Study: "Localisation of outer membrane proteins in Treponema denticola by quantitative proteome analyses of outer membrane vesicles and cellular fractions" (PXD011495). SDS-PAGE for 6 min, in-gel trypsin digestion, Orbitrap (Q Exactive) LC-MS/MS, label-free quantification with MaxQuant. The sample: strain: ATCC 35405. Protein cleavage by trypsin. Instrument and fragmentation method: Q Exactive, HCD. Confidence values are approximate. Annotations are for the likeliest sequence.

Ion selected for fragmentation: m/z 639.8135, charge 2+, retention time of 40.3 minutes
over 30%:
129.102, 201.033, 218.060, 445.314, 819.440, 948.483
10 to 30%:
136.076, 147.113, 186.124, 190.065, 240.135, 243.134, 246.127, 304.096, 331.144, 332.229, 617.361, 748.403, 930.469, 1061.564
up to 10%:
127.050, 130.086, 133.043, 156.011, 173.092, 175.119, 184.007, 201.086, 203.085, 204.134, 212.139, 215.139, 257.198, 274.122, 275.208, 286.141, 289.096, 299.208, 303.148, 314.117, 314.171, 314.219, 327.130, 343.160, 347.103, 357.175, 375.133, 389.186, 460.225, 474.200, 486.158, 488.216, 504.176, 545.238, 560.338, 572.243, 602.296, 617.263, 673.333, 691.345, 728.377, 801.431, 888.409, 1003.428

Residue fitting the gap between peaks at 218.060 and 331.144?
Gap of 113.084 observed, consistent with residue mass 113.084 for leucine or isoleucine (L/I).

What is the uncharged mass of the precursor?
The neutral mass is 1277.612 Da, from (m/z − 1.00728) × 2.

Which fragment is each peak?
- b2, 218.060
- y1-H2O, 129.102
- y8, 819.440
- y4, 445.314
- y9, 948.483
- y6, 617.361
- y3, 332.229
- internal GK, 186.124
- y7, 748.403
- a2, 190.065
- internal IE, 243.134
- y10, 1061.564
- y1, 147.113
- internal MGD, 304.096
- b3, 331.144
- y9-H2O, 930.469
- internal C(cam)I-CO, 246.127
- y2, 275.208
- internal IE-CO, 215.139
- internal IEA, 314.171
- y1-NH3, 130.086
- internal AMGD, 375.133
- internal LGK, 299.208
- imm(C(cam)), 133.043
- internal EA, 201.086
- y5, 560.338
- y2-H2O, 257.198
- internal EA-CO, 173.092
- internal GDLG, 343.160
- internal C(cam)IEA, 474.200
- internal C(cam)I, 274.122
- y11-H2O++, 602.296
- internal AM, 203.085
- a3, 303.148
- y8-H2O, 801.431
- internal GDL, 286.141
- y3-H2O, 314.219

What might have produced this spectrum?
GC(cam)IEAMGDLGKK
Conf.: 0.99

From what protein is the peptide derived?
Probable glycine dehydrogenase (decarboxylating) subunit 2 (gcvPB, P62031), residues 103 to 114.

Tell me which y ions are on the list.
y1, y2, y3, y4, y5, y6, y7, y8, y9 and y10.

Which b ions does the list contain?
b2 and b3.